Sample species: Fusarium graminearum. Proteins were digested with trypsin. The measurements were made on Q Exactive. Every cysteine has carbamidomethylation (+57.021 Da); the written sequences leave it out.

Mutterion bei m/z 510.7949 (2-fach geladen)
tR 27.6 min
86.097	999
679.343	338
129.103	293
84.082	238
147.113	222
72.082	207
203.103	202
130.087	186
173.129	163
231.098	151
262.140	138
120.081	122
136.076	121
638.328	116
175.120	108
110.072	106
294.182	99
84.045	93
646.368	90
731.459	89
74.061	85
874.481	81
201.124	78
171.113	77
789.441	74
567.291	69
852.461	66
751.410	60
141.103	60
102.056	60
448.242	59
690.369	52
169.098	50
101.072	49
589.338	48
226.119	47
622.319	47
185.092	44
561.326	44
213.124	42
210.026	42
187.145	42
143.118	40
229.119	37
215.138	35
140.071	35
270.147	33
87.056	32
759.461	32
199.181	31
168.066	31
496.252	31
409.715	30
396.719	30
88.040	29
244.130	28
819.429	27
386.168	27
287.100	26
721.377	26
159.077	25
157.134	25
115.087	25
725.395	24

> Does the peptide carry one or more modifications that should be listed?
No, nothing to report.

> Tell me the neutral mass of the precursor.
1019.575 Da, calculated as (m/z − 1.00728) × 2.

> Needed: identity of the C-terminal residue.
The residue is lysine (K).

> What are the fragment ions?
86.097 = immonium L/I; 129.103 = y1-H2O; 84.082 = immonium K-NH3; 147.113 = y1; 72.082 = immonium V; 130.087 = y1-NH3; 262.140 = y2; 136.076 = immonium Y; 646.368 = b6; 731.459 = a7; 874.481 = b8; 759.461 = b7; 88.040 = immonium D; 244.130 = y2-H2O

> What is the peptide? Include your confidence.
RLYVGGLDK [99%]

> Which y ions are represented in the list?
y1 and y2.

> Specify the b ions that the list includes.
b6, b7 and b8.